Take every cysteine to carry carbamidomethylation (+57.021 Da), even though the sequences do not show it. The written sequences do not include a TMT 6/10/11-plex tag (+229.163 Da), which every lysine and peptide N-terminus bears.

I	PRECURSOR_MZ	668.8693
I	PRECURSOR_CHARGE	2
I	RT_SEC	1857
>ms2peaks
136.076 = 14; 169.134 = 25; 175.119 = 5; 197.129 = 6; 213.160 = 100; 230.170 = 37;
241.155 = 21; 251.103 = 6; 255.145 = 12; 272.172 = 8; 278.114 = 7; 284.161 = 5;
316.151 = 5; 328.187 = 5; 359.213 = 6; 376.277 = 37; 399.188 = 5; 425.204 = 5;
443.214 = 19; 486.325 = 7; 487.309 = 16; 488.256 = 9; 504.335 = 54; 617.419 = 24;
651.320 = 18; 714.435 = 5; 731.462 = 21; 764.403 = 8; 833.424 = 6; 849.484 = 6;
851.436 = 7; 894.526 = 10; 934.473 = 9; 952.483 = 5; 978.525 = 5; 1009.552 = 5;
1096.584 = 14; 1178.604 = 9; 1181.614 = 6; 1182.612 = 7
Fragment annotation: 175.119 y1 +R, 272.172 y2 +P, 849.484 y7, 978.525 y8 +E, 359.213 b1 +E, 488.256 b2 +E, 651.320 b3 +Y, 764.403 b4 +I, 851.436 b5 +S, 952.483 b6 +T, 255.145 y2-NH3, 833.424 b5-H2O, 934.473 b6-H2O, 136.076 imm. Y, 230.170 whole tag
Interpretation: EEYISTLPR [high, 99%]
PTMs: only the fixed ones; Elemental formula: C57[13C]4H98N13[15N]O19; Precursor mass error: +0.2 ppm; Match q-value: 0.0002; Protein's organism: Rattus norvegicus; Order not fixed by the main ion series: none

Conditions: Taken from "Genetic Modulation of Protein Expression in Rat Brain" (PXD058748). Taxon: Rattus norvegicus. Recorded for this sample: material: whole brain. Digestion enzyme: trypsin. Instrument: Orbitrap Fusion (fragmentation by HCD).